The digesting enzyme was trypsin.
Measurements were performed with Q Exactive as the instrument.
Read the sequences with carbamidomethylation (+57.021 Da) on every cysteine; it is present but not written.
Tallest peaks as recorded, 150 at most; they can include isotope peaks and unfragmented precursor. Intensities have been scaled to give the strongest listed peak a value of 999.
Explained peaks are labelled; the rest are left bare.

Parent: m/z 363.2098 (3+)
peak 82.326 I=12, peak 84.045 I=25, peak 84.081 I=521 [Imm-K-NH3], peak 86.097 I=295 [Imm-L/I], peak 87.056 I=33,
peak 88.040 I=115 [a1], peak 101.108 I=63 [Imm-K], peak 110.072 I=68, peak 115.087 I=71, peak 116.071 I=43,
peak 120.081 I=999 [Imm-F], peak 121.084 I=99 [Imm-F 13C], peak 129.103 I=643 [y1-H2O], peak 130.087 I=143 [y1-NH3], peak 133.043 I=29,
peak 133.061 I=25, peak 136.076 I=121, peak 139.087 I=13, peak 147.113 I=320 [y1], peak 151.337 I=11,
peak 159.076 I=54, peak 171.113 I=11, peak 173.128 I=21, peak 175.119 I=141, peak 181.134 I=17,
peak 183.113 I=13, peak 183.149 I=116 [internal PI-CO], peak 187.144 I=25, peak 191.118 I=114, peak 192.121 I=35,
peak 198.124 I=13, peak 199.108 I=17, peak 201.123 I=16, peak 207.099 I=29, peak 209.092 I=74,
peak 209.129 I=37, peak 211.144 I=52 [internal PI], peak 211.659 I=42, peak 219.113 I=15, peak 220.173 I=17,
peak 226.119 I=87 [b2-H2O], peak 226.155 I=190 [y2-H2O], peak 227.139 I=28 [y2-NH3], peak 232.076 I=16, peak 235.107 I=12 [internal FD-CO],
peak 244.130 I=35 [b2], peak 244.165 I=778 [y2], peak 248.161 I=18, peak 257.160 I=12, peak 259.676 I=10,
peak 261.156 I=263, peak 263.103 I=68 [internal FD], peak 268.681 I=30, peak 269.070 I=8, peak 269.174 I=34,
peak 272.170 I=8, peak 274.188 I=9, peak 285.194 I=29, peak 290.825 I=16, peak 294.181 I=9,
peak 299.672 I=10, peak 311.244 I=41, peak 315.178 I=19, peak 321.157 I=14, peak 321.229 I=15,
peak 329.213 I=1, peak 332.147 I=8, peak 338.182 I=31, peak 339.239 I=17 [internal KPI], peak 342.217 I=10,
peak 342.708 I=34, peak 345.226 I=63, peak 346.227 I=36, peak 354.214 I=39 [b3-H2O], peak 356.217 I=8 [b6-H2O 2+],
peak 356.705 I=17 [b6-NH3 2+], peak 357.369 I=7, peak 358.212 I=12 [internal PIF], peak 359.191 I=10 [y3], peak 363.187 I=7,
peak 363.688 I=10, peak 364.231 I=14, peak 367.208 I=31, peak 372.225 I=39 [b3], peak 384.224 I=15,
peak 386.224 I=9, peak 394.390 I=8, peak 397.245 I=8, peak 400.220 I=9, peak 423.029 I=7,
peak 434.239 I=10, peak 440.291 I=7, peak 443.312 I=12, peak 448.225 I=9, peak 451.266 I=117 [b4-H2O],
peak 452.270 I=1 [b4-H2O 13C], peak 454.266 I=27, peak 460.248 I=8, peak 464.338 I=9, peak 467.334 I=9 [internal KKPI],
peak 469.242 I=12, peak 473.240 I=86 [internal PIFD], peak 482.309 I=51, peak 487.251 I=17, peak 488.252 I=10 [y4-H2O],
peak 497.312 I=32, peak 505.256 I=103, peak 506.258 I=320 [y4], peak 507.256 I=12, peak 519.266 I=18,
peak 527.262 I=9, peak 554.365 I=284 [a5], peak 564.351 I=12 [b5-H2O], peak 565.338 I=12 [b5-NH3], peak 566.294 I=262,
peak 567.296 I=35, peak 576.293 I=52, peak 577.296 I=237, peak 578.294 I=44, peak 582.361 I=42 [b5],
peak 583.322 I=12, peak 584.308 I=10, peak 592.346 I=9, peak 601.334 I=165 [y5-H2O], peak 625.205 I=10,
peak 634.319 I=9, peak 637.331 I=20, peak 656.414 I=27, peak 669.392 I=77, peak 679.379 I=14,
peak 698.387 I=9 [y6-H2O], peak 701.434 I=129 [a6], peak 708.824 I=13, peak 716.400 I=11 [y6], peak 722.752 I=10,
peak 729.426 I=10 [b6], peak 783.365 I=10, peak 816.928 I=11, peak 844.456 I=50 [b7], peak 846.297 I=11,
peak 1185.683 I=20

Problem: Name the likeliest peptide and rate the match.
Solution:
- DKKPIFDPK - confident

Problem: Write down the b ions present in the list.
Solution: b2, b3, b5, b6 and b7.

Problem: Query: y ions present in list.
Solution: y1, y2, y3, y4 and y6.

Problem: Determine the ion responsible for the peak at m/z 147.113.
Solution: m/z 147.113 corresponds to y1, i.e. the last residue (K), charge 1+.